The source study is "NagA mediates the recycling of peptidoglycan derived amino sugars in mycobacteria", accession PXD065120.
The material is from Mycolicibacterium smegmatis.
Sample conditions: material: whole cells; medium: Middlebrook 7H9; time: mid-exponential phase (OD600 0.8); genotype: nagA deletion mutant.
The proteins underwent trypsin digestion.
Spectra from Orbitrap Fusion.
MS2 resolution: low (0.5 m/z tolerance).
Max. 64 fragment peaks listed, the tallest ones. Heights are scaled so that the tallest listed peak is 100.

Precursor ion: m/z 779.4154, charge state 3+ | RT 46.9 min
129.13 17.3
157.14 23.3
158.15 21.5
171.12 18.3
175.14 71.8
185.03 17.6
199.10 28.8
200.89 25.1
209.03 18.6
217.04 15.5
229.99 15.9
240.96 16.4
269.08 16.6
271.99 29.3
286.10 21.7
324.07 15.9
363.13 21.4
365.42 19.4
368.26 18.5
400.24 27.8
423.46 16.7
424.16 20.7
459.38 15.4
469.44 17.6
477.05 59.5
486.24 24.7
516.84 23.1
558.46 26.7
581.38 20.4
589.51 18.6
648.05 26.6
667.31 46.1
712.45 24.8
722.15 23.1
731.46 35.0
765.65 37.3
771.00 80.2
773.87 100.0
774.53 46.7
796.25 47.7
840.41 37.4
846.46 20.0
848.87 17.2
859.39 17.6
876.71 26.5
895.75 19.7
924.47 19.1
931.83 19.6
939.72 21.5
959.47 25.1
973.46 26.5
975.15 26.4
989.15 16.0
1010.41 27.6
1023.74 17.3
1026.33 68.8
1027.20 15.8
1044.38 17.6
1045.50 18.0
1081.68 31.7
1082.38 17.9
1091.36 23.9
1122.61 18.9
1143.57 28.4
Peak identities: y1+ at 175.14; y5+ at 459.38; y6+ at 558.46; y11+ at 1045.50; y15++ at 771.00; y21++ at 1026.33; b2+ at 286.10; b8+ at 796.25; b9++ at 477.05; b16++ at 840.41; b18++ at 939.72; b19++ at 989.15; b22++ at 1081.68; y1-H2O+ at 157.14; b2-NH3+ at 269.08; a1+ at 129.13; precursor-H2O+++ at 773.87
Possible peptides:
- REPAVAGDRPELTEASVVVAGGR: 90%
PTMs: none
Explained intensity: 38%
Bond coverage: 9 of 22
From protein: Electron transfer flavoprotein alpha-subunit (etfA, I7FZT6)
Residues: 184-206
Precursor neutral mass: 2335.224 Da